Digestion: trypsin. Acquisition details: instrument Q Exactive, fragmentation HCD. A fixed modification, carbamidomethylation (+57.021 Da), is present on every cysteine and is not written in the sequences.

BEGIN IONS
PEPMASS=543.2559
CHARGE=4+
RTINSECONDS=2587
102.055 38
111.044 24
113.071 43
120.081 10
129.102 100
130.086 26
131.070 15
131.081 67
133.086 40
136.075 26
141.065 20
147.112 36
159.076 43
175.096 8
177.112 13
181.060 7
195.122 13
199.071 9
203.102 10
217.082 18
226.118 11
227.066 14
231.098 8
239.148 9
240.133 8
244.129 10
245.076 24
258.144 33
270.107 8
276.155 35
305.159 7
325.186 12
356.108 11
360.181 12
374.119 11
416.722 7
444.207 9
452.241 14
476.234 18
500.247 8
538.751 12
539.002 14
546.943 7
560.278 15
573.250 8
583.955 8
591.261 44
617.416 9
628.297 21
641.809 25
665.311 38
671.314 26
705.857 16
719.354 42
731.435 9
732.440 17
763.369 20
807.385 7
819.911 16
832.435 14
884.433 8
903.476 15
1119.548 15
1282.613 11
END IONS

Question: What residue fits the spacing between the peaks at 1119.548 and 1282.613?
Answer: They sit 163.065 apart, and that matches tyrosine (Y) (residue mass 163.063).

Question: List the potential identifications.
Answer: GTEDELDKYSEALKDAQ[Deamidated]EK (98%)

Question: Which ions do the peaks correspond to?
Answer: 102.055 is Imm-E; 129.102 is y1-H2O; 130.086 is y1-NH3; 131.081 is a2; 136.075 is Imm-Y; 141.065 is b2-H2O; 147.112 is y1; 159.076 is b2; 199.071 is int(SE-H2O); 203.102 is y3²⁺; 217.082 is int(SE); 227.066 is int(ED-H2O); 231.098 is int(TE); 244.129 is int(DK); 245.076 is int(ED); 258.144 is y2-H2O; 270.107 is b3-H2O; 276.155 is y2; 356.108 is int(EDE-H2O); 360.181 is y6²⁺; 374.119 is int(EDE); 416.722 is y7²⁺; 444.207 is int(KDAQ[Deamidated]); 452.241 is y8²⁺; 476.234 is y4; 538.751 is parent-H2O⁴⁺; 539.002 is parent-NH3⁴⁺; 546.943 is y14³⁺; 560.278 is y10²⁺; 573.250 is y5-H2O; 591.261 is y5; 628.297 is y16³⁺; 641.809 is y11²⁺; 671.314 is y17³⁺; 705.857 is y12²⁺; 719.354 is y6; 763.369 is y13²⁺; 819.911 is y14²⁺; 832.435 is y7; 884.433 is y15²⁺; 903.476 is y8; 1119.548 is y10; 1282.613 is y11